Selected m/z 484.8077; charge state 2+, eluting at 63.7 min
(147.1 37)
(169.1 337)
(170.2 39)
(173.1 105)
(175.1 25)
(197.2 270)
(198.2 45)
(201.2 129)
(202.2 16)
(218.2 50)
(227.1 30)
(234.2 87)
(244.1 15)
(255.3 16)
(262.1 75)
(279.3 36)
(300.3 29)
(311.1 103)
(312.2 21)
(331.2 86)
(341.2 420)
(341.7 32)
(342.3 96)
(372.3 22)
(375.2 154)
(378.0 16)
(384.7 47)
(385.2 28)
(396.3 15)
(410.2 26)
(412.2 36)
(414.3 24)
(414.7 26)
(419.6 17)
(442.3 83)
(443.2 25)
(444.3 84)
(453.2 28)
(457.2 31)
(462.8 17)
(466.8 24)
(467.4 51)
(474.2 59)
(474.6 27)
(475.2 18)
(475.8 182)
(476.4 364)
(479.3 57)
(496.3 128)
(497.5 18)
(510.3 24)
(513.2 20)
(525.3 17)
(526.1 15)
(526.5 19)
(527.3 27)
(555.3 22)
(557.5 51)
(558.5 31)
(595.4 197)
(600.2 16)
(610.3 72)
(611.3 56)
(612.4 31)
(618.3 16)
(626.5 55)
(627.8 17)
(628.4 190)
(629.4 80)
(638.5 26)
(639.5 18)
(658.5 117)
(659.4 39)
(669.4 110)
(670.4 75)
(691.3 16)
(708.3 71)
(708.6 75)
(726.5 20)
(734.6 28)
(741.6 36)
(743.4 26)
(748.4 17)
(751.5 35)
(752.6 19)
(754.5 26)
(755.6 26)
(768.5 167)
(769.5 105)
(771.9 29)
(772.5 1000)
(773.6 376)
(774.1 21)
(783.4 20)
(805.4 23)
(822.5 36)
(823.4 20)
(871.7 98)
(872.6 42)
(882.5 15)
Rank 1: PVNTLLLAK
Assignment confidence: very strong, 99%
Modified residues: none
Chemical formula: C45H81N11O12
Precursor error: -6.0 ppm
Cleavages seen: 8 of 8
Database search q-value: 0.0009
Protein's organism: Prymnesium parvum
Labelled peaks: {"y1": 147.1, "a2": 169.1, "b2": 197.2, "y2-NH3": 201.2, "y2": 218.2, "b3": 311.1, "y3": 331.2, "b4": 412.2, "y4": 444.3, "precursor-H2O(2+)": 475.8, "b5": 525.3, "y5": 557.5, "b6": 638.5, "y6": 658.5, "y6 M+1": 659.4, "b7": 751.5, "b7 M+1": 752.6, "y7-H2O": 754.5, "y7": 772.5, "y7 M+1": 773.6, "b8-NH3": 805.4, "b8": 822.5, "b8 M+1": 823.4, "y8": 871.7, "y8 M+1": 872.6}

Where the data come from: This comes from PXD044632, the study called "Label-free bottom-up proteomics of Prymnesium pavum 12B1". Source species: Prymnesium parvum. Sample details: strain: 12B1; material: lyophilized cell pellet; extract: tryptic peptides (urea/SDS lysate). Digestion: trypsin. Which instrument and fragmentation? Orbitrap Fusion and CID. Fragment m/z values are accurate only to about 0.5.